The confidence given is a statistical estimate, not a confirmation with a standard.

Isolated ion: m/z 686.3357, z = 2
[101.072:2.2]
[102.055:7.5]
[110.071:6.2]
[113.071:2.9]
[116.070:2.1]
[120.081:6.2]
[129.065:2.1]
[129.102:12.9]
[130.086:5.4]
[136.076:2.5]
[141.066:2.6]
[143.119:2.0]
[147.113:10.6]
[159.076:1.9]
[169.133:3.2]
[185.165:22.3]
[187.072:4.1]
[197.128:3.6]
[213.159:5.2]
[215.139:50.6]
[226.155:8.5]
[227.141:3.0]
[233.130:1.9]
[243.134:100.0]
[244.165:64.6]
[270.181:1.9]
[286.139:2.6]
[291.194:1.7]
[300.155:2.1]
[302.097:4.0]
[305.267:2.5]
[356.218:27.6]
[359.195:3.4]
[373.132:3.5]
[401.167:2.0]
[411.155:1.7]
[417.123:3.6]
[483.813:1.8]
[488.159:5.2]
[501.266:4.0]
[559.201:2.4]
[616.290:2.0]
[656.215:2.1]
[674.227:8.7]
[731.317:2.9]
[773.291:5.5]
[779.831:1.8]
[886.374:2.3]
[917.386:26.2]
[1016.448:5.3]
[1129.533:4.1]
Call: LELVGEDDAADPK, 99%
Modifications: none
Elemental formula: C58H94N14O24
Error: +0.2 ppm
Cleavages seen: 9 of 12
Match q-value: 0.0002
Protein's organism: Cupriavidus necator
Order not fixed by the main ion series: L1-E2, G5-E6
Fragment ions: 102.055 -> imm. E, 129.102 -> y1-H2O, 130.086 -> y1-NH3, 147.113 -> y1, 159.076 -> int. GE-CO, 185.165 -> int. LV-CO, 187.072 -> int. GE, 213.159 -> int. LV, 215.139 -> a2, 226.155 -> y2-H2O, 227.141 -> y2-NH3, 243.134 -> b2, 244.165 -> y2, 270.181 -> int. LVG, 286.139 -> int. VGE, 302.097 -> int. GED, 356.218 -> b3, 359.195 -> y3, 373.132 -> int. DDAA, 401.167 -> int. VGED, 417.123 -> int. GEDD, 501.266 -> y5, 616.290 -> y6, 731.317 -> y7, 917.386 -> y9, 1016.448 -> y10, 1129.533 -> y11

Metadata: Sample organism: Cupriavidus necator H16. Conditions of this sample: strain: Re2058/pCB113 (derived from H16); material: promoter pull-down eluate from crude protein extract; medium: mineral salts medium with canola oil and urea; treatment: promoter DNA pull-down. The proteins had been digested by trypsin. Tandem mass spectra were obtained on Q Exactive HF. Processing: isotope clusters collapsed and converted to charge 1; other peaks left as measured.